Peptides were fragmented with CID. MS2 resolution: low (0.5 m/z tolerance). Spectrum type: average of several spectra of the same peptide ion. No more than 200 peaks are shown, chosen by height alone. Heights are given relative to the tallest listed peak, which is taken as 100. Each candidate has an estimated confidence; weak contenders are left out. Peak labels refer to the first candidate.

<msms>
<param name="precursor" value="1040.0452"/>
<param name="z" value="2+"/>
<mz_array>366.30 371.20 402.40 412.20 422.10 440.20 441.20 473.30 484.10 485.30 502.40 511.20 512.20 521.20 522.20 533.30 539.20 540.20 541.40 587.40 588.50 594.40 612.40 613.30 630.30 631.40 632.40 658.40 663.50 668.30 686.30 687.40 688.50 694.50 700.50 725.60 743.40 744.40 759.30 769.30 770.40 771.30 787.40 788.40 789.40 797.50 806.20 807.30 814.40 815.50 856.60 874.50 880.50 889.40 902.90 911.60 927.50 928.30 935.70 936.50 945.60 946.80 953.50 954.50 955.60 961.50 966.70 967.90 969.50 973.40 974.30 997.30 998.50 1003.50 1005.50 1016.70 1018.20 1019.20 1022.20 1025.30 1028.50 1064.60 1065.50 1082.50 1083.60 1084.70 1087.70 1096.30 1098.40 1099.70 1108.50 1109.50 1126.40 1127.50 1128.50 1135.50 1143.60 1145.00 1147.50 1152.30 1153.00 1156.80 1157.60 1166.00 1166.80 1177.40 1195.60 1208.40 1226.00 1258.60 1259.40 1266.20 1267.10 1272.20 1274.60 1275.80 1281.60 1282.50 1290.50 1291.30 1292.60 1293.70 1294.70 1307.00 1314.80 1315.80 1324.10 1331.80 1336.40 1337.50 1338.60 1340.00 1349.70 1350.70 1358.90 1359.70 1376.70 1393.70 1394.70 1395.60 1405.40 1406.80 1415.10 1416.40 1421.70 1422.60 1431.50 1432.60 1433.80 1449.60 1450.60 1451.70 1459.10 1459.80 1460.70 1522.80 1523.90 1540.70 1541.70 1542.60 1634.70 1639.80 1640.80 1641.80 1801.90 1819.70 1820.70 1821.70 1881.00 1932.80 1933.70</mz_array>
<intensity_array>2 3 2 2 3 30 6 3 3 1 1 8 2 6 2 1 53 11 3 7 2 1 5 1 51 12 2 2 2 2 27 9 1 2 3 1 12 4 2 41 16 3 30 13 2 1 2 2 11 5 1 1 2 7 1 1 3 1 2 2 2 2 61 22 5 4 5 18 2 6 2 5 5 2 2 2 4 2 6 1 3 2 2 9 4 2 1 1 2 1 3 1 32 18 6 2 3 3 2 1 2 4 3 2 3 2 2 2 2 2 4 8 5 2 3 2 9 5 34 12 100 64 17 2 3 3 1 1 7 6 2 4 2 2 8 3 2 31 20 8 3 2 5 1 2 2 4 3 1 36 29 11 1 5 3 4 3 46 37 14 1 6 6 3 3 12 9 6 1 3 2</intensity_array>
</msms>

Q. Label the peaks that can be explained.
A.
630.30 y6
743.40 y7
953.50 y9
1082.50 y10
1292.60 y12
1393.70 y13
1540.70 y14
1639.80 y15
440.20 b3
539.20 b4
686.30 b5
787.40 b6
997.30 b8
1126.40 b9
1449.60 b12
1819.70 b16
1932.80 b17
1064.60 y10-H2O
1274.60 y12-H2O
1522.80 y14-H2O
422.10 b3-H2O
521.20 b4-H2O
769.30 b6-H2O
1108.50 b9-H2O
1801.90 b16-H2O
412.20 a3
511.20 a4
1421.70 a12
441.20 b3 M+1
522.20 b4-H2O M+1
540.20 b4 M+1
631.40 y6 M+1
687.40 b5 M+1
744.40 y7 M+1
770.40 b6-H2O M+1
788.40 b6 M+1
954.50 y9 M+1
1083.60 y10 M+1
1109.50 b9-H2O M+1
1127.50 b9 M+1
1293.70 y12 M+1
1394.70 y13 M+1
1450.60 b12 M+1
1541.70 y14 M+1
1640.80 y15 M+1
1820.70 b16 M+1
1933.70 b17 M+1

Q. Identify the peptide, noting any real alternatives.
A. [Acetyl]-MEHVFTPLEPLLPTGDLK, probability 0.99